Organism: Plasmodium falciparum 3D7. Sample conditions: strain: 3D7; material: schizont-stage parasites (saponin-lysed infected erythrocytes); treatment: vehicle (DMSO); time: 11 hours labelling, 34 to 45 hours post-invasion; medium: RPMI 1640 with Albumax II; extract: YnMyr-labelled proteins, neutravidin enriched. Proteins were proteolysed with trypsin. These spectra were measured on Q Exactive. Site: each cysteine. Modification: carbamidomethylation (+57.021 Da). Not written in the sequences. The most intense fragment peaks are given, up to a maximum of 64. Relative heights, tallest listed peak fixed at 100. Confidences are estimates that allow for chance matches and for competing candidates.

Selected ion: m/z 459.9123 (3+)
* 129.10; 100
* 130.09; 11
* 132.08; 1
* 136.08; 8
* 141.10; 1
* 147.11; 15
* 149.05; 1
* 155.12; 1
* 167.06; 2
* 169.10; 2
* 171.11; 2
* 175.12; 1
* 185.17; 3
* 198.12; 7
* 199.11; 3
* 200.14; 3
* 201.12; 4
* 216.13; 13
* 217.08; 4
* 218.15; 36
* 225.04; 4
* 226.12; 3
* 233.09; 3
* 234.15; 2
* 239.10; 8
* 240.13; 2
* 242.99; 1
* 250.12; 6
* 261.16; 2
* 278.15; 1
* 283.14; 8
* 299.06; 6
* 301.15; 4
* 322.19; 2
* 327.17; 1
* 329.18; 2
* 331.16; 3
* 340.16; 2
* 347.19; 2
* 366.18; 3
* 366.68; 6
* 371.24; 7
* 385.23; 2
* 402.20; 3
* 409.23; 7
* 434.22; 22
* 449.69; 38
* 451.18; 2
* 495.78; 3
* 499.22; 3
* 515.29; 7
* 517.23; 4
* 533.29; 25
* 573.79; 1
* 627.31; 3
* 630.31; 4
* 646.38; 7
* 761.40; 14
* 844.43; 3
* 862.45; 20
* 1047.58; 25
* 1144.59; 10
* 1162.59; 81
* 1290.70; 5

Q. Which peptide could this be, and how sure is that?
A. SKN[+0.9840]GKTDIVSEAK
Reliability: 99%

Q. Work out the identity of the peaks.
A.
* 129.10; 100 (unassigned)
* 130.09; 11 (y1-NH3+)
* 132.08; 1 (unassigned)
* 136.08; 8 (unassigned)
* 141.10; 1 (unassigned)
* 147.11; 15 (y1+)
* 149.05; 1 (unassigned)
* 155.12; 1 (unassigned)
* 167.06; 2 (unassigned)
* 169.10; 2 (unassigned)
* 171.11; 2 (unassigned)
* 175.12; 1 (unassigned)
* 185.17; 3 (unassigned)
* 198.12; 7 (b2-H2O+)
* 199.11; 3 (b2-NH3+)
* 200.14; 3 (y2-H2O+)
* 201.12; 4 (y2-NH3+)
* 216.13; 13 (b2+)
* 217.08; 4 (TD internal)
* 218.15; 36 (y2+)
* 225.04; 4 (unassigned)
* 226.12; 3 (unassigned)
* 233.09; 3 (unassigned)
* 234.15; 2 (unassigned)
* 239.10; 8 (unassigned)
* 240.13; 2 (unassigned)
* 242.99; 1 (unassigned)
* 250.12; 6 (unassigned)
* 261.16; 2 (unassigned)
* 278.15; 1 (unassigned)
* 283.14; 8 (unassigned)
* 299.06; 6 (unassigned)
* 301.15; 4 (KN[+0.9840]G internal)
* 322.19; 2 (unassigned)
* 327.17; 1 (unassigned)
* 329.18; 2 (y3-H2O+)
* 331.16; 3 (b3+)
* 340.16; 2 (unassigned)
* 347.19; 2 (y3+)
* 366.18; 3 (unassigned)
* 366.68; 6 (b7++)
* 371.24; 7 (unassigned)
* 385.23; 2 (unassigned)
* 402.20; 3 (N[+0.9840]GKT internal)
* 409.23; 7 (unassigned)
* 434.22; 22 (y4+)
* 449.69; 38 (unassigned)
* 451.18; 2 (unassigned)
* 495.78; 3 (y9++)
* 499.22; 3 (unassigned)
* 515.29; 7 (y5-H2O+)
* 517.23; 4 (unassigned)
* 533.29; 25 (y5+)
* 573.79; 1 (unassigned)
* 627.31; 3 (unassigned)
* 630.31; 4 (unassigned)
* 646.38; 7 (y6+)
* 761.40; 14 (y7+)
* 844.43; 3 (unassigned)
* 862.45; 20 (y8+)
* 1047.58; 25 (unassigned)
* 1144.59; 10 (y11-H2O+)
* 1162.59; 81 (y11+)
* 1290.70; 5 (y12+)

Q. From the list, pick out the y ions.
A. y1, y2, y3, y4, y5, y6, y7, y8, y9, y11 and y12.

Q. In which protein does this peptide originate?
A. Merozoite surface protein 7 (PF3D7_1335100, Q8IDX8), residues 278 to 290.

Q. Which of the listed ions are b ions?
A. b2, b3 and b7.

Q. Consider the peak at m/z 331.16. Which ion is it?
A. The signal at m/z 331.16 corresponds to b3+, namely the first 3 residues (SKN), charge 1+.